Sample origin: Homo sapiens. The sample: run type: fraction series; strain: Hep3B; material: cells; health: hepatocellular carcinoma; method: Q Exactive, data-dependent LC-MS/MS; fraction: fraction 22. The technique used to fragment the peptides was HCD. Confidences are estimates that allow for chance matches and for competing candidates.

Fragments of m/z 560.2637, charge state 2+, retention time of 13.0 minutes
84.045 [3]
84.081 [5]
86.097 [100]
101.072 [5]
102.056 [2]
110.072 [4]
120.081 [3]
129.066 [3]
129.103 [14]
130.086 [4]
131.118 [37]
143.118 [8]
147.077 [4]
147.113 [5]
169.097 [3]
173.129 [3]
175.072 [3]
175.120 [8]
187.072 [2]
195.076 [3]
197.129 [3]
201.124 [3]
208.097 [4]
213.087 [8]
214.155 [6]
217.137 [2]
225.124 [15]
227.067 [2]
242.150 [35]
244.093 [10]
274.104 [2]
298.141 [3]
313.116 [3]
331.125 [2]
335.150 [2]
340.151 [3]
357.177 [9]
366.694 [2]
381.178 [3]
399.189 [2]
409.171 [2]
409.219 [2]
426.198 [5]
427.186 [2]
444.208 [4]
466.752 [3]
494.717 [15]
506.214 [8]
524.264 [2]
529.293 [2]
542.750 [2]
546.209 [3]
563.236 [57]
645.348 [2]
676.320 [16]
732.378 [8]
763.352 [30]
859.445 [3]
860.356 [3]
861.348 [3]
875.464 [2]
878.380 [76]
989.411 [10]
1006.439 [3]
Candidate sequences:
1) LQDSLGGNC[+57.0215]R, 0.99
Modified residues: carbamidomethylation on C9
Theoretical neutral mass: 1118.5139 Da
Precursor mass error: -0.9 ppm
Intensity explained: 73%
Backbone bonds with an ion: 8 of 9
Neutral mass: 1118.513 Da
Order not shown by the fragments: G7-N8
Annotated peaks:
Q-NH3 immonium: 84.05
L/I immonium: 86.10
Q immonium: 101.07
internal SL-CO: 173.13
y1: 175.12
internal SL: 201.12
a2: 214.16
b2-NH3: 225.12
b2: 242.15
internal QD: 244.09
internal QDS-H2O: 313.12
internal QDS: 331.13
y2: 335.15
b3-NH3: 340.15
b3: 357.18
b4-H2O: 426.20
b4-NH3: 427.19
b4: 444.21
y9-H2O++: 494.72
y4: 506.21
y5-NH3: 546.21
y5: 563.24
y6: 676.32
y7: 763.35
y8-NH3: 861.35
y8: 878.38
y9-NH3: 989.41
y9: 1006.44